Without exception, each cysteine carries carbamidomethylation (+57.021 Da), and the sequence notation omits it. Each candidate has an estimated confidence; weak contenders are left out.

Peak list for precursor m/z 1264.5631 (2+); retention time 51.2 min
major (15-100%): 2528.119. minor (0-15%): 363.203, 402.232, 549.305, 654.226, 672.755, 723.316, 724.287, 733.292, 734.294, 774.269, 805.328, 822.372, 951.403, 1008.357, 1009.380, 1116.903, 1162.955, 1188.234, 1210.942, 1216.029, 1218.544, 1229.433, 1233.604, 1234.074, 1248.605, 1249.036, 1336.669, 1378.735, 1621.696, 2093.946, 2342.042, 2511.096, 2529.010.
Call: SVTM(ox)CGVAQEDVSENQEVFGPTK
Estimated confidence: 0.60
Neutral mass: 2527.112 Da
Fragment ions:
402.23	y4
549.31	y5
733.29	b7-H2O
1218.54	y11-NH3
2093.95	y19
2342.04	y21
2528.12	parent

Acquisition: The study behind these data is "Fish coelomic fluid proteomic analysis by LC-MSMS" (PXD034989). Digestion protease: trypsin. These spectra were measured on timsTOF Pro.